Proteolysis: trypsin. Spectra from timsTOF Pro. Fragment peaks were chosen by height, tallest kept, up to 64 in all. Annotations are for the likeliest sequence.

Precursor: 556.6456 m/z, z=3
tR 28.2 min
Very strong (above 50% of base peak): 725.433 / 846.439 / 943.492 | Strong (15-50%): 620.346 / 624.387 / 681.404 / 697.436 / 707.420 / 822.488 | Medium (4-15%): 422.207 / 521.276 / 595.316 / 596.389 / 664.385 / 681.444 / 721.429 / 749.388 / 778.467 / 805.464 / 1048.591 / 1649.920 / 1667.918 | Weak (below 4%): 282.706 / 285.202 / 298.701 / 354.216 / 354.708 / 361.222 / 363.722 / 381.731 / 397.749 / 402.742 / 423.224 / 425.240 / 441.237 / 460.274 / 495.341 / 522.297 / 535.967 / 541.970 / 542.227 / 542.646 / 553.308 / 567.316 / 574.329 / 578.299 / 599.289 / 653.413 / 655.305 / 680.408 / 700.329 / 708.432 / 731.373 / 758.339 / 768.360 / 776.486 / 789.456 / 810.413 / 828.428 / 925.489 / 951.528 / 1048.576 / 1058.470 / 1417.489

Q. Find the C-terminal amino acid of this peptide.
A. Lysine, written K.

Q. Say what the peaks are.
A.
- 422.207: y3 +C(pam)TK
- 521.276: y4 +V
- 620.346: y5 +V
- 749.388: y6 +E
- 846.439: y7 +P
- 943.492: y8 +P
- 285.202: b2 +KR
- 495.341: b4 +PL
- 624.387: b5 +E
- 725.433: b6 +T
- 822.488: b7 +P
- 460.274: b8++ +P
- 1048.576: b9 +E
- 574.329: b10++ +V
- 731.373: y6-H2O
- 828.428: y7-H2O
- 925.489: y8-H2O
- 707.420: b6-H2O
- 354.216: b6-H2O++
- 354.708: b6-NH3++
- 805.464: b7-NH3
- 402.742: b7-H2O++
- 596.389: a5
- 697.436: a6
- 1667.918: parent
- 423.224: internal-PPEV
- 425.240: internal-PEVV
- 441.237: internal-PLET
- 522.297: internal-PPEVV
- 599.289: internal-PEVVC(pam)

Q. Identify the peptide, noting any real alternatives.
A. KRPLETPPEVVC(pam)TK
Assignment confidence: 99%

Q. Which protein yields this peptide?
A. RNA-binding protein Nova-2 (NOVA2, Q9UNW9), residues 10 to 23.